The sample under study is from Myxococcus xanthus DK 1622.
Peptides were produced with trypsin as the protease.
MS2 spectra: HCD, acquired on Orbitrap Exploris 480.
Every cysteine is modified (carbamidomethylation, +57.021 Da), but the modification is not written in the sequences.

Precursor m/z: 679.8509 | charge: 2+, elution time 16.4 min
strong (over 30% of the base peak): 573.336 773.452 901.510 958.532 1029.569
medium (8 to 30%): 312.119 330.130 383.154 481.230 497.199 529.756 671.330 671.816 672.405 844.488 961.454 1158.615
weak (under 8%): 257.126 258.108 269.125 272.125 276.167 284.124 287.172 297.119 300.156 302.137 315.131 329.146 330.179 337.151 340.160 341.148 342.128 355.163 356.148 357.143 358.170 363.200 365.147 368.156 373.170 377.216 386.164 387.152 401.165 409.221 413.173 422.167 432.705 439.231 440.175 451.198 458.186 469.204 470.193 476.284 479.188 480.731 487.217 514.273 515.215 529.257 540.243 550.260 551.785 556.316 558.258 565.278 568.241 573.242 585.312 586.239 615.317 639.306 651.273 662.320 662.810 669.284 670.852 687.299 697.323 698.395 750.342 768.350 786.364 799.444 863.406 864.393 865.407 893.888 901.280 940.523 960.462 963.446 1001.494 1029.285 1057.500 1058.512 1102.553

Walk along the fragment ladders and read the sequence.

Precursor (2+) at m/z 679.8509: neutral mass 1357.687 Da.

From a start of water plus a proton (19.018), the y ions read from the C-terminal end:
y2 276.167: +257.149 = possibly E + K, or R + T (order not shown)
y3 363.200: +87.033 = S
y4 476.284: +113.084 = L/I
y5 573.336: +97.052 = P
y6 672.405: +99.069 = V
y7 773.452: +101.047 = T
y8 844.488: +71.036 = A
y9 901.510: +57.022 = G
y10 958.532: +57.022 = G
y11 1029.569: +71.037 = A
y12 1158.615: +129.046 = E
From the final y ion to the whole peptide (MH+): 200.08 = possibly A + E (order not shown)

b ions, from the N-terminus, starting at a proton (1.007):
b? 330.130: +329.123 = an unread stretch
b? 401.165: +71.035 = A
b? 458.186: +57.021 = G
b? 515.215: +57.029 = G
b? 687.299: +172.084 = possibly A + T (order not shown)
b? 786.364: +99.065 = V

These singly charged ions give only part of the sequence: (200.08 Da)EAGGATVPLS(257.149 Da). Read L as L or I.

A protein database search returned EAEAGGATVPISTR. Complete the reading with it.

EA weighs 200.080, for the gap of 200.08.
TR weighs 257.149, for the gap of 257.149.
Whole peptide: calculated 1357.684 Da, measured 1357.687.

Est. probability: 99%
What each peak is: 276.17 -> y2 | 363.20 -> y3 | 476.28 -> y4 | 573.34 -> y5 | 672.41 -> y6 | 773.45 -> y7 | 844.49 -> y8 | 901.51 -> y9 | 958.53 -> y10 | 1029.57 -> y11 | 1158.62 -> y12 | 330.13 -> b3 | 401.17 -> b4 | 458.19 -> b5 | 515.22 -> b6 | 687.30 -> b8 | 786.36 -> b9 | 556.32 -> y5-17 | 940.52 -> y10-18 | 312.12 -> b3-18 | 383.15 -> b4-18 | 440.18 -> b5-18 | 497.20 -> b6-18 | 568.24 -> b7-18 | 669.28 -> b8-18 | 768.35 -> b9-18 | 865.41 -> b10-18 | 302.14 -> a3 | 373.17 -> a4 | 487.22 -> a6 | 670.85 -> p-18(2+) | 671.33 -> p-17(2+) | 257.13 -> internal AGGA | 258.11 -> internal EAG | 272.13 -> internal AEA | 315.13 -> internal EAGG | 329.15 -> internal AEAG
Probable second peptide in the scan: LDAPPPQDNSFR [z=2] - 300.16 -> b3 | 409.22 -> y3 | 863.41 -> y7 | 1057.50 -> y9